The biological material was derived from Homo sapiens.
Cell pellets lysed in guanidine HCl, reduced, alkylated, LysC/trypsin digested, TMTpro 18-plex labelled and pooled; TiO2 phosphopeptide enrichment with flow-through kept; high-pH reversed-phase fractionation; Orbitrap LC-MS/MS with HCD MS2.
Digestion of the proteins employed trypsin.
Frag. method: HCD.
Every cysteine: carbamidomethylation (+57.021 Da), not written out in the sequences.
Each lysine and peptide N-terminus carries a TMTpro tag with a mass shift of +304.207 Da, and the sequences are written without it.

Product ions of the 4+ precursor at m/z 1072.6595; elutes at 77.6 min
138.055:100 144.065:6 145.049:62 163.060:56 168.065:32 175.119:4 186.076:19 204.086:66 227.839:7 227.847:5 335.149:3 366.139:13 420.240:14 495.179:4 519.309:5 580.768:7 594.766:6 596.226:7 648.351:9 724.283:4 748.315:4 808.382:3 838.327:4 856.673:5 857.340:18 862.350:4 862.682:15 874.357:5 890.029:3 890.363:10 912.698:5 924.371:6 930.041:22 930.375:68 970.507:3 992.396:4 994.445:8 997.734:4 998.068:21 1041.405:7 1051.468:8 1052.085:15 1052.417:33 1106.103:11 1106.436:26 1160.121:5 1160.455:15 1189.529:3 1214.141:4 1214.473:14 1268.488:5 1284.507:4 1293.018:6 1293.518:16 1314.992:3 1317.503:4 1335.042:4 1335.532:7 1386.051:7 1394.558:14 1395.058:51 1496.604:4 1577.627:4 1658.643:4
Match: DVECGEGHFCHDN[+1702.5813]QTCCR (fairly high, 90%)
Modifications: an N-glycan of composition HexNAc2Hex8 on N13; Elemental formula: C159[13C]7H260N34[15N]2O87S4; Precursor mass error: +0.1 ppm; Share of listed intensity explained: 50%; Protein's organism: Homo sapiens; Measured neutral mass: 4286.609 Da
Peak identities:
| m/z | ion |
|---|---|
| 138.06 | ox HexNAc fragment |
| 144.07 | ox HexNAc fragment |
| 168.07 | ox HexNAc-2H2O |
| 175.12 | y1 |
| 186.08 | ox HexNAc-H2O |
| 204.09 | ox HexNAc |
| 335.15 | y2 |
| 366.14 | ox HexHexNAc |
| 420.24 | b1 |
| 495.18 | y3 |
| 519.31 | b2 |
| 594.77 | b8++ |
| 596.23 | y4 |
| 648.35 | b3 |
| 724.28 | y5 |
| 748.32 | b10++ |
| 808.38 | b4 |
| 838.33 | y6 |
| 862.35 | Y0+++ |
| 874.36 | b12++ |
| 930.04 | Y1+++ |
| 930.38 | Y1+++ 13C |
| 994.45 | b6 |
| 997.73 | Y2+++ |
| 1051.47 | b7 |
| 1293.02 | Y0++ |
| 1293.52 | Y0++ 13C |
| 1394.56 | Y1++ |